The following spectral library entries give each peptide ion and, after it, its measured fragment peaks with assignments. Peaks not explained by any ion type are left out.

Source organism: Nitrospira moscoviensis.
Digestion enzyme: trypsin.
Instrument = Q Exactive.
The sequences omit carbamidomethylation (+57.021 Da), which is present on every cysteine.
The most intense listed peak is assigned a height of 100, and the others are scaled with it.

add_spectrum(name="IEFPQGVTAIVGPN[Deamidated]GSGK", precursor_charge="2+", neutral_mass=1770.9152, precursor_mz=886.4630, peak_list=[(129.102,64,"y1-H2O"),(130.085,15,"y1-NH3"),(147.111,27,"y1"),(155.080,15,"internal GP"),(204.133,24,"y2"),(215.137,33,"a2"),(226.118,61,"internal PQ"),(243.132,45,"b2"),(283.139,43,"internal PQG"),(291.161,13,"y3"),(329.180,14,"internal GVTA"),(348.185,34,"y4"),(382.206,36,"internal PQGV"),(463.214,34,"y5"),(560.264,47,"y6"),(599.273,17,"y7-H2O"),(617.286,100,"y7"),(691.865,42,"y15^2+"),(716.351,51,"y8"),(829.432,20,"y9"),(900.475,21,"y10"),(1001.519,36,"y11"),(1157.605,30,"y13")])
Probability correct: 0.98

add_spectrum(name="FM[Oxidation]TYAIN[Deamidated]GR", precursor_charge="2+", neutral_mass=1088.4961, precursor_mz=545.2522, peak_list=[(86.097,84,"immonium L/I"),(112.087,22,"immonium R-NH3"),(120.080,51,"immonium F"),(136.075,26,"immonium Y"),(158.092,18,"y1-NH3"),(175.118,100,"y1"),(232.139,64,"y2"),(295.110,8,"b2"),(336.155,5,"internal TYA"),(347.165,19,"y3"),(378.143,4,"b3-H2O"),(460.248,9,"y4"),(531.285,10,"y5"),(694.343,10,"y6"),(795.387,16,"y7")])
Probability correct: 0.99

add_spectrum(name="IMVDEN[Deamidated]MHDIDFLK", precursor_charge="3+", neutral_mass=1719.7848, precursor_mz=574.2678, peak_list=[(120.081,39,"immonium F"),(129.102,46,"y1-H2O"),(130.085,31,"y1-NH3"),(147.112,61,"y1"),(217.136,100,"a2"),(245.131,25,"b2"),(260.196,25,"y2"),(360.102,16,"internal DEN[Deamidated]"),(384.133,8,"internal N[Deamidated]MH"),(407.264,13,"y3"),(459.168,8,"internal VDEN[Deamidated]"),(481.204,12,"internal HDID"),(509.752,14,"y8^2+"),(631.790,8,"y10^2+"),(635.377,8,"y5"),(689.302,13,"y11^2+"),(750.400,13,"y6"),(887.457,18,"y7"),(1133.521,10,"y9"),(1377.606,9,"y11")])
Probability correct: 0.98